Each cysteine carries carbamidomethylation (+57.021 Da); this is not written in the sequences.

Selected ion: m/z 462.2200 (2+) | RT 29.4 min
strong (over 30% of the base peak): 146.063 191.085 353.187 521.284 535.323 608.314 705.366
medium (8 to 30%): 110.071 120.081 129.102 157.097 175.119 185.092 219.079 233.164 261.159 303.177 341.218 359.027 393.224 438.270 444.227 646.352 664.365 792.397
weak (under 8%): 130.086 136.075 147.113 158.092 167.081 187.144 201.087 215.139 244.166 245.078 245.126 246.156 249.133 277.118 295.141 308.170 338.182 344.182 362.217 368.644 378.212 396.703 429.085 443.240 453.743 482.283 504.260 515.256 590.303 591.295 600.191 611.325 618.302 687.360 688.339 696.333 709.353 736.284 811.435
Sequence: MSPSQFAR
Estimated confidence: 90%
Mods: none
Monoisotopic mass: 922.4331 Da
Intensity explained: 59%
Cleavages seen: 7 of 7
From protein: Protein PAT1 homolog 1 (PATL1, Q86TB9)
Precursor neutral mass: 922.425 Da
Ions assigned:
120.081	immonium F
157.097	internal SP-CO
158.092	y1-NH3
167.081	internal SP-H2O
175.119	y1
185.092	internal SP
191.085	a2
219.079	b2
246.156	y2
344.182	y6-H2O^2+
353.187	y6^2+
393.224	y3
396.703	y7^2+
504.260	y4-NH3
521.284	y4
590.303	y5-H2O
608.314	y5
687.360	y6-H2O
688.339	y6-NH3
705.366	y6
792.397	y7

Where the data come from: Source organism: Homo sapiens. Proteolysis: trypsin. Fragmentation | HCD.